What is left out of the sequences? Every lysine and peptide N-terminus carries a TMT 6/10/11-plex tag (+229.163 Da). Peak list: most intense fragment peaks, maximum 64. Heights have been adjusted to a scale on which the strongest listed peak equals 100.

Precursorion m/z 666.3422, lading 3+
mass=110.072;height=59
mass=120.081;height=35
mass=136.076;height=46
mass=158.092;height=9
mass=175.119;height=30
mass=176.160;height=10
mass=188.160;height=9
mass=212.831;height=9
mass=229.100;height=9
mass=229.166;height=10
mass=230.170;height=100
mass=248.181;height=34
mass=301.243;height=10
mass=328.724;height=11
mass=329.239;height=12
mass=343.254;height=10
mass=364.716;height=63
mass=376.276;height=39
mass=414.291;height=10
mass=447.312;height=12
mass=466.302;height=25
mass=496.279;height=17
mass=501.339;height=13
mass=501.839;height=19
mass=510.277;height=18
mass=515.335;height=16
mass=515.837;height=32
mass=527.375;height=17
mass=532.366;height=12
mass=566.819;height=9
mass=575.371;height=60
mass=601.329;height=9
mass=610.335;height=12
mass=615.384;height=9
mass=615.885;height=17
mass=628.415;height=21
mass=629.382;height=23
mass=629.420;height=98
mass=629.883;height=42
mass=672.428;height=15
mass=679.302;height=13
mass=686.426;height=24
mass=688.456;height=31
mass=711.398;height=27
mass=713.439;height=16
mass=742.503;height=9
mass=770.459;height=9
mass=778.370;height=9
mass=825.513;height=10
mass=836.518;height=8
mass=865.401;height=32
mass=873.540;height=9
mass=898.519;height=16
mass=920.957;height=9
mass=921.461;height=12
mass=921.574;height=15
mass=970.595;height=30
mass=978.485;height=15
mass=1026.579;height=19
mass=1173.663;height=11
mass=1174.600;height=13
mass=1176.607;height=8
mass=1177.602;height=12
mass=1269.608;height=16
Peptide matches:
1. NRLDYQISVQNMMR (confidence 0.90)
Modified residues: only the fixed ones | Monoisotopic mass: 1996.0185 Da | Mass error: -6.9 ppm | Matched intensity: 29% | Cleavages seen: 6 of 13 | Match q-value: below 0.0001 | Order taken from the database: N1-D4, Y5-Q6, Q10-M13
Ions assigned:
230.170	intact tag
364.716	b4 2+
136.076	Y immonium
865.401	y7
175.119	y1
711.398	b4-NH3
510.277	b6 2+
1269.608	y10
978.485	y8
679.302	y5
610.335	b8 2+
778.370	y6
158.092	y1-NH3
566.819	b7 2+
601.329	b8-H2O 2+
Probable second peptide in the scan: IAIGEGQQFHLGAAK, charge 3, m/z 666.72; its peaks: y1 376.276, b2 414.291, y2 447.312, b3 527.375, y4 575.371, y5 688.456, b5 713.439, b6 770.459, y6 825.513, b7 898.519, b8 1026.579

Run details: Material from Equus caballus was analysed. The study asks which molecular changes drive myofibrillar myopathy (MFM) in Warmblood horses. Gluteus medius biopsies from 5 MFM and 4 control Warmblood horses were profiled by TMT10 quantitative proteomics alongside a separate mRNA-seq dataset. Conditions of this sample: strain: Warmblood; material: gluteus medius muscle; mixed groups: myofibrillar myopathy and control horses in one TMT10 set; extract: RIPA buffer protein extract, tryptic peptides. Digestion protease: trypsin. The spectra were recorded on Q Exactive HF.